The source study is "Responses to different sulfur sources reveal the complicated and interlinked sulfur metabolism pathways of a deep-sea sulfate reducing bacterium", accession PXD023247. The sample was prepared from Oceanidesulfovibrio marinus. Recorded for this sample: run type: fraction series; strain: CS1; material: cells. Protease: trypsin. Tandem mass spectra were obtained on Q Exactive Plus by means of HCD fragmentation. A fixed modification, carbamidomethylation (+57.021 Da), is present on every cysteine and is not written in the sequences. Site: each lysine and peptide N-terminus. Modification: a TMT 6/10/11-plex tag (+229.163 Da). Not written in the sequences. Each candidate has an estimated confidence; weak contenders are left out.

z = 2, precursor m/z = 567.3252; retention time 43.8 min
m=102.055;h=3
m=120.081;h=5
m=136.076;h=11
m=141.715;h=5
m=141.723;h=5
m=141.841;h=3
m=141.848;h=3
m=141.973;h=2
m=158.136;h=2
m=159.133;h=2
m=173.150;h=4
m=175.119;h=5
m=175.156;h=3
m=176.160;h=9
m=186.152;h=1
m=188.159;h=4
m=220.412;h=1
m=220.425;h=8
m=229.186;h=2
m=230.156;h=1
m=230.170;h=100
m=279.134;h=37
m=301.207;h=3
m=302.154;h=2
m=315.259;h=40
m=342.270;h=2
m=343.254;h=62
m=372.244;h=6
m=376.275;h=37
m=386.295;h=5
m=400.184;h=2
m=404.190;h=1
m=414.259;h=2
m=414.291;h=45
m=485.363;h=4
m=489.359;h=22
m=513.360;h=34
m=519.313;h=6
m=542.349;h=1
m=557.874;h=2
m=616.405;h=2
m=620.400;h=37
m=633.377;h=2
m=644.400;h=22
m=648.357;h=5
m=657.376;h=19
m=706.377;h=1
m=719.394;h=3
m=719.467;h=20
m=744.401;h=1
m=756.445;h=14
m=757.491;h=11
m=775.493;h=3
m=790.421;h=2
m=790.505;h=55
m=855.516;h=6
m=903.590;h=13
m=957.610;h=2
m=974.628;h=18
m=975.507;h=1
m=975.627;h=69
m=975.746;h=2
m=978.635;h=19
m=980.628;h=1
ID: ALGADVVPY
How sure: almost certain
Modified residues: only the fixed ones | Formula: C50[13C]4H85N10[15N]O15 | Calculated mass: 1132.6331 Da | Precursor error: +2.4 ppm | Share of listed intensity explained: 29% | Neutral mass: 1132.636 Da | Peptide ends: one end was not made by the enzyme | Residues whose order the peaks leave open: G3-A4, P8-Y9
Interpreted peaks:
279.13 y2
301.21 b1
414.29 b2
542.35 b4
657.38 b5
756.45 b6
855.52 b7
386.30 a2
136.08 immonium Y
230.17 intact tag